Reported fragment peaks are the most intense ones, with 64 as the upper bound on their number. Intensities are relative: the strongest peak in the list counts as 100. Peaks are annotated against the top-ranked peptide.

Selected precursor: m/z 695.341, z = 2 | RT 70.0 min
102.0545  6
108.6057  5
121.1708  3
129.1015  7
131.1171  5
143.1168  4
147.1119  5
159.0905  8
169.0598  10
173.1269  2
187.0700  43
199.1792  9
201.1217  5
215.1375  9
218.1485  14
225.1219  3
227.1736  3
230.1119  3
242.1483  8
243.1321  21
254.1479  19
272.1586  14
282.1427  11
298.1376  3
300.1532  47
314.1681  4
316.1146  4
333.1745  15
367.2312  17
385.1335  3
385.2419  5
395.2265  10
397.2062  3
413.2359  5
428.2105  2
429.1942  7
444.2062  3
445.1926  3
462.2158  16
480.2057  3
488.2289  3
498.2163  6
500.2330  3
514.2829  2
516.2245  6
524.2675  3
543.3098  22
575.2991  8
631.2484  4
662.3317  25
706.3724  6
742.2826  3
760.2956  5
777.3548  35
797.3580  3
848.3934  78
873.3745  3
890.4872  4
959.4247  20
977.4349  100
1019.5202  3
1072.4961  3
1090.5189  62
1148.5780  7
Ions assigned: 102.0545 (a1), 129.1015 (y1-H2O), 147.1119 (y1), 169.0598 (b2-H2O), 187.0700 (b2), 199.1792 (int(II-CO)), 201.1217 (y2-NH3), 215.1375 (int(IE-CO)), 218.1485 (y2), 225.1219 (int(IE-H2O)), 227.1736 (int(II)), 243.1321 (int(IE)), 272.1586 (a3), 282.1427 (b3-H2O), 300.1532 (b3), 314.1681 (int(IEA)), 333.1745 (y3), 385.2419 (a4), 395.2265 (b4-H2O), 413.2359 (b4), 429.1942 (int(IEAD)), 444.2062 (y4-H2O), 445.1926 (y4-NH3), 462.2158 (y4), 524.2675 (b5-H2O), 575.2991 (y5), 662.3317 (y6), 777.3548 (y7), 797.3580 (b8-H2O), 848.3934 (y8), 959.4247 (y9-H2O), 977.4349 (y9), 1090.5189 (y10)
Suggested sequence: EGIIEADSLEDAK
Estimated probability: 99%
Formula: C58H96N14O25; Monoisotopic mass: 1388.6671 Da; Source protein: Uncharacterized protein (GXM18_17680, A0ABX6JAL3); Residues: 23-35; Stretches of unproven order: E1-G2

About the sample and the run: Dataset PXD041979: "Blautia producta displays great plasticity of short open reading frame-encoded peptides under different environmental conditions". The sample was taken from Blautia producta ATCC 27340 = DSM 2950. Cells were lysed by freeze-thaw in guanidine buffer. Large proteins were depleted by ACN precipitation with NaCl/TFA (acidic) or TEAB (basic). Samples were trypsin-digested for bottom-up C18 nanoLC-MS/MS (Q Exactive Plus, DDA HCD) or run intact by top-down C4 LC-FAIMS-MS/MS (Orbitrap Fusion Lumos). Recorded for this sample: strain: DSM 2950; genome: CP039126; material: cells; time: exponential phase; medium: YCFA; extract: low-molecular-weight fraction, basic depletion (ACN/TEAB). Digestion of the proteins employed trypsin. Method used for fragmentation: HCD.